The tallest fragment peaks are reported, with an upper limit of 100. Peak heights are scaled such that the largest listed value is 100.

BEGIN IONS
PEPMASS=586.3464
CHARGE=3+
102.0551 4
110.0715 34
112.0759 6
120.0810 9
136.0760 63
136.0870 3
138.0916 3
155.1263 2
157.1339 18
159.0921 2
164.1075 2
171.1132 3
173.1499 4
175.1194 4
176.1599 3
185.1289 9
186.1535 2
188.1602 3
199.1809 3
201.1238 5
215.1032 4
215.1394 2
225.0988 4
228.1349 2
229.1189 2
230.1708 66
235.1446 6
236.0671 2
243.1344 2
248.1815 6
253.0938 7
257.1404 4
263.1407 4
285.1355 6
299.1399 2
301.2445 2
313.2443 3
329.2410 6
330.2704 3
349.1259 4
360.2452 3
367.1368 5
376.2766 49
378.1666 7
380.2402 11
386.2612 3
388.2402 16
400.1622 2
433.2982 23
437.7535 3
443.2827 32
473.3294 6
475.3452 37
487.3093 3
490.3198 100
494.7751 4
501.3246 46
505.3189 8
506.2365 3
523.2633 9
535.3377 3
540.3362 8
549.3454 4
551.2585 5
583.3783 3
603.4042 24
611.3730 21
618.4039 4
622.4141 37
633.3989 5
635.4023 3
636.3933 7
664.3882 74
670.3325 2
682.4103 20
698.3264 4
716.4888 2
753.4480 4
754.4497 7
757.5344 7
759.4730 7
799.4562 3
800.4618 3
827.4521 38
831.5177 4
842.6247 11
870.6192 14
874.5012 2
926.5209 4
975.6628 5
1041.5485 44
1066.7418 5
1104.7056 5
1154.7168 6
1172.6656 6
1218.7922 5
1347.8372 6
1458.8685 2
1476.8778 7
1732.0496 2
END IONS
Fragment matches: immonium Y at 136.0760, internal-AL-CO at 157.1339, internal-IG at 171.1132, internal-AL at 185.1289, internal-DL-CO at 201.1238, internal-VD at 215.1032, internal-IGG at 228.1349, internal-DL at 229.1189, tag ion at 230.1708, internal-YV-CO at 235.1446, internal-YV at 263.1407, a2 at 360.2452, y1 at 376.2766, internal-YVD at 378.1666, b2 at 388.2402, y2 at 433.2982, a3 at 473.3294, y3 at 490.3198, b3 at 501.3246, y4 at 603.4042, a4 at 636.3933, b4 at 664.3882, y5 at 716.4888, a5 at 799.4562, b5 at 827.4521, y6 at 831.5177, b6 at 926.5209, b7 at 1041.5485
Assignment: (+229.16)-SALYYVDLIGGK(+229.16)
Match probability: 0.99
Molecular formula: C77[13C]8H135N15[15N]2O22 | Monoisotopic mass: 1756.0177 Da | Explained intensity: 57% | Backbone bonds with an ion: 10 of 11 | From protein: Acylamino-acid-releasing enzyme (APEH, P13798) | Residues: 280-291 | Order not shown by the fragments: S1-A2

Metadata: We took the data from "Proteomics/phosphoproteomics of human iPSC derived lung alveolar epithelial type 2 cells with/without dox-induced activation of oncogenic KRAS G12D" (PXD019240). Sample from Homo sapiens. The sample: strain: iPSC line with NKX2-1 GFP and SFTPC tdTomato reporters; material: iPSC-derived alveolar epithelial type 2 cells; genotype: doxycycline-inducible KRAS G12D in AAVS1; extract: whole proteome; tmt mix: doxycycline vs vehicle. Proteins were cut into peptides with trypsin. Data acquired on Q Exactive HF-X. Charge deconvolution was applied to those fragments whose charge was readable.